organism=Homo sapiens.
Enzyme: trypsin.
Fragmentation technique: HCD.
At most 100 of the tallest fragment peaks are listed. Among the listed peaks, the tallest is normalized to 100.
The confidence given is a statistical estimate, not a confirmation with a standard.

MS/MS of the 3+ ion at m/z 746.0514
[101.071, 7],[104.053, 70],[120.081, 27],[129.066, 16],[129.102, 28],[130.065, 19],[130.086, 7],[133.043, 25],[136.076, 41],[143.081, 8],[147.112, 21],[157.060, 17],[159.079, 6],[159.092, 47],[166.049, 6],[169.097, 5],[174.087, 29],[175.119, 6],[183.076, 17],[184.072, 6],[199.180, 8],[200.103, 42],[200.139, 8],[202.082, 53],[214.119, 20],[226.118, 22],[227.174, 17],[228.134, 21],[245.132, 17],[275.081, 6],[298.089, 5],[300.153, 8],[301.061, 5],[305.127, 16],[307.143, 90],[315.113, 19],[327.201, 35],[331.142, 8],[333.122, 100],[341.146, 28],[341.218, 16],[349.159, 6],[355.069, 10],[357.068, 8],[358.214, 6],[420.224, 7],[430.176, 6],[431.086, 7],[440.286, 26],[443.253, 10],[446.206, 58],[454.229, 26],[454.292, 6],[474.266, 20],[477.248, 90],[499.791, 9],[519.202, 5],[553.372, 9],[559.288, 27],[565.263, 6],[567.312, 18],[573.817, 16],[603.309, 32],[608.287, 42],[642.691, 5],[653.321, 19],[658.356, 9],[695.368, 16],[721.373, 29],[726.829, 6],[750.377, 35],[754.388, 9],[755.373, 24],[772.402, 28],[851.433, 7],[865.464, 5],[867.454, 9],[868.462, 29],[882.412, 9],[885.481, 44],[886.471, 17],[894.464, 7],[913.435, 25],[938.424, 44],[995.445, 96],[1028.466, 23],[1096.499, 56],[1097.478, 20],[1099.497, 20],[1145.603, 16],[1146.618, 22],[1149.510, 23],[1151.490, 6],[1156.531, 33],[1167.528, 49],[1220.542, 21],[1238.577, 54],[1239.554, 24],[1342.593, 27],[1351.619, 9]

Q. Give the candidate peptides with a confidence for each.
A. NSMLIVNLLAATGGC[Carbamidomethyl]LMGLC[Carbamidomethyl]K
Confidence: high, 99%
Could also be: n/a

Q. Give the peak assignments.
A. 333.122 b3 | 995.445 y9 | 307.143 y2 | 477.248 y4 | 104.053 imm. M | 446.206 b4 | 1096.499 y10 | 1238.577 y12 | 202.082 b2 | 1167.528 y11 | 885.481 b8 | 938.424 y8 | 608.287 y5 | 327.201 internal-IVN | 868.462 b8-NH3 | 721.373 y6 | 174.087 a2 | 129.102 y1-H2O | 772.402 b7 | 559.288 b5 | 440.286 internal-LIVN | 133.043 imm. C(cam) | 755.373 b7-NH3 | 1149.510 y11-H2O | 228.134 internal-NL | 147.112 y1 | 214.119 internal-VN | 315.113 b3-H2O | 245.132 internal-ML | 227.174 internal-LI | 341.218 internal-NLL | 305.127 a3 | 658.356 b6 | 754.388 b7-H2O | 199.180 internal-LI-CO | 200.139 internal-NL-CO | 143.081 internal-AA | 331.142 internal-GC[Carbamidomethyl]L | 130.086 y1-NH3 | 420.224 y3 | 358.214 internal-MLI | 275.081 internal-GGC[Carbamidomethyl] | 184.072 b2-H2O